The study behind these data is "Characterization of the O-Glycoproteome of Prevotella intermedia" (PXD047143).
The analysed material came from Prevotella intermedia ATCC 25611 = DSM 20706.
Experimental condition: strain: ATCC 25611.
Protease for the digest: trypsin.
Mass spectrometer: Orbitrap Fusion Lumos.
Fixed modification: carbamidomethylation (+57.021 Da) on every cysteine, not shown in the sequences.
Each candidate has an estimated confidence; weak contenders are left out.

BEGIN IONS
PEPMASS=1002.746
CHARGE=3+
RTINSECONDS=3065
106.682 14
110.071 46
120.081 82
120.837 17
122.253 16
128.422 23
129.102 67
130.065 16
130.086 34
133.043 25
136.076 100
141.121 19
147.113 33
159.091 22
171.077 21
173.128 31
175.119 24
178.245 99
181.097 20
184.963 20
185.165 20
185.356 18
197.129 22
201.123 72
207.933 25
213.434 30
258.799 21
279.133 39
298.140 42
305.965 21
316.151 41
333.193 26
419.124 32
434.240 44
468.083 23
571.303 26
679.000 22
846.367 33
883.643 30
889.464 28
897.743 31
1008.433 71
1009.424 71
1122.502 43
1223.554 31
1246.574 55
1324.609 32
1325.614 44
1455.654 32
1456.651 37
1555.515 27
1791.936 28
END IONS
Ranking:
1. VTDMSSMFSFCEEMTTIYCN(deam)HTWK, firm, 98%
Modified residues: deamidation on N20 | Monoisotopic mass: 3005.2050 Da | Matched intensity: 57% | Bonds covered: 12 of 23 | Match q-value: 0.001 | Precursor neutral mass: 3005.216 Da | Residues the ladder does not order: V1-T2, M4-E13, C19-N20
Ion assignments: y1 = 147.113, y2 = 333.193, y3 = 434.240, y4 = 571.303, y6 = 846.367, y7 = 1009.424, y8 = 1122.502, y9 = 1223.554, y10 = 1324.609, y11 = 1455.654, b2 = 201.123, b3 = 316.151, y1-18 = 129.102, y1-17 = 130.086, b3-18 = 298.140, a2 = 173.128, internal-CEE = 419.124, H immonium = 110.071, F immonium = 120.081, C(cam) immonium = 133.043, Y immonium = 136.076, W immonium = 159.091, y10 isotope = 1325.614, y11 isotope = 1456.651